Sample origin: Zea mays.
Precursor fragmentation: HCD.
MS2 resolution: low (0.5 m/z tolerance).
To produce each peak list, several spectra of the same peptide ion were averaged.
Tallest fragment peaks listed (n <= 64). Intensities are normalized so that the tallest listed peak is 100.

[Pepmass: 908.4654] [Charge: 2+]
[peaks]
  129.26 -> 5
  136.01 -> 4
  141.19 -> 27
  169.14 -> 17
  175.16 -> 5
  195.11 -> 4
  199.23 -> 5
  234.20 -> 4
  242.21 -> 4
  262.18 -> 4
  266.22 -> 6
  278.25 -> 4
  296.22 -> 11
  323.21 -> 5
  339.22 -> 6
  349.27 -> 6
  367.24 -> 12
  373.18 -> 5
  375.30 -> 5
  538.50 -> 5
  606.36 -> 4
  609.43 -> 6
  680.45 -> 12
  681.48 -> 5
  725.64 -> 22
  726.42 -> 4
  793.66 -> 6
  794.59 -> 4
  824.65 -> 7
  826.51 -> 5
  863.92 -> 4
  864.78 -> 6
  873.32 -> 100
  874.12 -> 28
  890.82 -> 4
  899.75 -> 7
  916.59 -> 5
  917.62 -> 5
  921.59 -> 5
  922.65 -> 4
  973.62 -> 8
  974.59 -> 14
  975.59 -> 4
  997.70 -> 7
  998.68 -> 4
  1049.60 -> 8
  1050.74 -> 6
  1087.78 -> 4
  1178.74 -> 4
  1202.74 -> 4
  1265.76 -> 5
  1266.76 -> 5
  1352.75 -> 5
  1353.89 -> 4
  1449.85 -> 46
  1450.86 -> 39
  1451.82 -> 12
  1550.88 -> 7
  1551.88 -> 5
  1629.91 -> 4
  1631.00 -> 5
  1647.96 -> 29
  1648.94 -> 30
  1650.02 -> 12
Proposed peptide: APPTPSSEQQIAAYLSR
Probability correct: 99%
Modified residues: none | Calculated mass: 1814.9163 Da | Explained intensity: 71% | Bond coverage: 16 of 16
Interpreted peaks:
136.01 Y immonium
141.19 a2
169.14 b2
175.16 y1
262.18 y2
266.22 b3
339.22 a4
349.27 b4-H2O
367.24 b4
375.30 y3
538.50 y4
609.43 y5
680.45 y6
681.48 y6 13C
725.64 y13++
793.66 y7
794.59 y7 13C
824.65 y15++
873.32 y16++
921.59 y8
922.65 y8 13C
1049.60 y9
1050.74 y9 13C
1178.74 y10
1265.76 y11
1266.76 y11 13C
1352.75 y12
1353.89 y12 13C
1449.85 y13
1450.86 y13 13C
1550.88 y14
1551.88 y14 13C
1629.91 y15-H2O
1647.96 y15
1648.94 y15 13C